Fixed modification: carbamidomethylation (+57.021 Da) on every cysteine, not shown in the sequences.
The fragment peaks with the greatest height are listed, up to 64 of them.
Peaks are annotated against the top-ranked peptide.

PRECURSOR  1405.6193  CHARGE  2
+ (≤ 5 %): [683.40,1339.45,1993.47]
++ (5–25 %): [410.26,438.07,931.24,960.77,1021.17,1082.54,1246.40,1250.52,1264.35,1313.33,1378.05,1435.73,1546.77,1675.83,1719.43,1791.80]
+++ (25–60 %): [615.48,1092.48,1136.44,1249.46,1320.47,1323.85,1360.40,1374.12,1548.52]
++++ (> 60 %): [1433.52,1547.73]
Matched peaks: {"y3 +PM(+15.99)F": 410.26, "y11": 1264.35, "y16": 1719.43, "b11": 1249.46, "b12 +A": 1320.47, "b13 +I": 1433.52, "b14 +I": 1546.77, "b15 +E": 1675.83, "y11-18": 1246.40, "b11 isotope": 1250.52}
Plausible peptides:
- AELRPDFFDSAAIIEDDSGFGM(+15.99)PM(+15.99)F (90%)
PTMs: oxidation on M22 and oxidation on M24
Formula: C125H180N28O42S2
Calculated monoisotopic mass: 2809.2251 Da
Explained intensity: 36%
Cleavages seen: 7 of 24
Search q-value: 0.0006
Measured neutral mass: 2809.224 Da
Stretches of unproven order: A1-D9, S10-A11, D16-M22, P23-F25

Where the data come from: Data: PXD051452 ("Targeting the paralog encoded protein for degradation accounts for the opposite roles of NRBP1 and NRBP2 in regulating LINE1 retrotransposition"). Organism: Homo sapiens. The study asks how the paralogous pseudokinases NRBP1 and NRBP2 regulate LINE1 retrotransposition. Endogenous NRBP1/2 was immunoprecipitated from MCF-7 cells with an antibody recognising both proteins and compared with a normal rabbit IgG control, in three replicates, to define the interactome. Sample conditions: strain: MCF-7; material: cells; extract: immunoprecipitate, in-gel trypsin digest. The digesting enzyme was trypsin. Low-resolution MS/MS; allow 0.5 m/z on fragment masses.